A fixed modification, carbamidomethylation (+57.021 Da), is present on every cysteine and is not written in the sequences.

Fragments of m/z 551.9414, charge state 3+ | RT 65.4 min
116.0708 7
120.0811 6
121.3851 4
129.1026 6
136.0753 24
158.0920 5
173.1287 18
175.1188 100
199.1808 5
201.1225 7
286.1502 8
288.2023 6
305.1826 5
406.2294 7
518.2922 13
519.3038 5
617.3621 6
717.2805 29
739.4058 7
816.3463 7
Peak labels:
m/z 116.0708: y2-NH3²⁺
m/z 129.1026: y1-H2O
m/z 136.0753: immonium Y
m/z 305.1826: y3
m/z 406.2294: y4
m/z 717.2805: b6
m/z 739.4058: y7
m/z 816.3463: b7
Call: DTNRDDVVGYITGTK
Confidence in the match: 0.90
Mods: none
Elemental formula: C69H112N20O27
Precursor mass error: +1.1 ppm
Bond coverage: 5 of 14

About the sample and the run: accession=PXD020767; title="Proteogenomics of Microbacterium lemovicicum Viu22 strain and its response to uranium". Biological source: Microbacterium sp. LEw-1055. The sample: strain: Viu22. Peptides were generated by digestion with trypsin. The experiment used Q Exactive HF as its mass spectrometer.